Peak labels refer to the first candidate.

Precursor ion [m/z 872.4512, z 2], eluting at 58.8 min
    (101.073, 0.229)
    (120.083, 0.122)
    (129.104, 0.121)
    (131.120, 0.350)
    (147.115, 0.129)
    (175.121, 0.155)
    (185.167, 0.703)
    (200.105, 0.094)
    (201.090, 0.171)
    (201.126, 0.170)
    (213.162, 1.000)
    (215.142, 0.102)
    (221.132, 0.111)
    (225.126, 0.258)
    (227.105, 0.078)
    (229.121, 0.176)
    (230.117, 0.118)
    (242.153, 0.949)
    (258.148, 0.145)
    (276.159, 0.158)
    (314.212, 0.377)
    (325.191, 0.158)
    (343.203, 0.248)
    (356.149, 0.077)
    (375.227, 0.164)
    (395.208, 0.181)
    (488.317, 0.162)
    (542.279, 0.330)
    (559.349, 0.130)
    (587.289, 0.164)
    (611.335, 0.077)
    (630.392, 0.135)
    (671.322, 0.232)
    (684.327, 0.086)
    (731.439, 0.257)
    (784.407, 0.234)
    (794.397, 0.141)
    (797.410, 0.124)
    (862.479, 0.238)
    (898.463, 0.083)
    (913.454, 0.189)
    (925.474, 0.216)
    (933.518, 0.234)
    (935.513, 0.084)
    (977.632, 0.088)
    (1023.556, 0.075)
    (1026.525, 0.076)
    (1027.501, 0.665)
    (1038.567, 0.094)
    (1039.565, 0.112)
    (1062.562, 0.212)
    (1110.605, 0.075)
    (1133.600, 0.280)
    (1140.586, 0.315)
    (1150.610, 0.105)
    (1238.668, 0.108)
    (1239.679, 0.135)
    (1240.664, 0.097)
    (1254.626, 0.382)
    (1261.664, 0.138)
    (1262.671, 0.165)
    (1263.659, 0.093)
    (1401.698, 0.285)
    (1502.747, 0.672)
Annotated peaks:
y(1) 175.12
y(3) 395.21
y(4) 542.28
y(5) 671.32
y(6) 784.41
y(7) 913.45
y(8) 1027.50
y(9) 1140.59
y(10) 1254.63
y(11) 1401.70
y(12) 1502.75
b(2) 242.15
b(3) 343.20
b(2)-NH3 225.13
b(3)-H2O 325.19
b(5)-NH3 587.29
int. QT 230.12
imm. Q 101.07
imm. F 120.08
Potential peptides:
* IQTFNLNELEFGYR, probability 0.99
Modified residues: none | Bond coverage: 11 of 13 | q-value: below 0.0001 | Protein: UDP-N-acetylenolpyruvoylglucosamine reductase (murB, A0A9Q3XTQ2) | Protein positions: 152-165
Probably mixed in: VLTPEEKAELQIQAEAMTAALVEK (3+), giving y(1) 147.12, b(2) 213.16, y(2) 276.16, b(3) 314.21, y(3) 375.23, y(4) 488.32, y(5) 559.35, y(6) 630.39, y(7) 731.44, y(8) 862.48, y(9) 933.52, y(10) 1062.56, y(11) 1133.60, y(12) 1261.66

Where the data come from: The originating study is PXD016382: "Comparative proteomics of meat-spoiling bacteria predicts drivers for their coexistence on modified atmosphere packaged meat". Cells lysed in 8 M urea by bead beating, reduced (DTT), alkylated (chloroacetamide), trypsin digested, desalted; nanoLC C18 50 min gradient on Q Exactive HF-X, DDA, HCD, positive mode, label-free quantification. Sample conditions: material: bacterial cells; medium: meat simulation medium; time: exponential growth phase. The digesting enzyme was trypsin. Fragmentation: HCD; instrument: Q Exactive HF-X.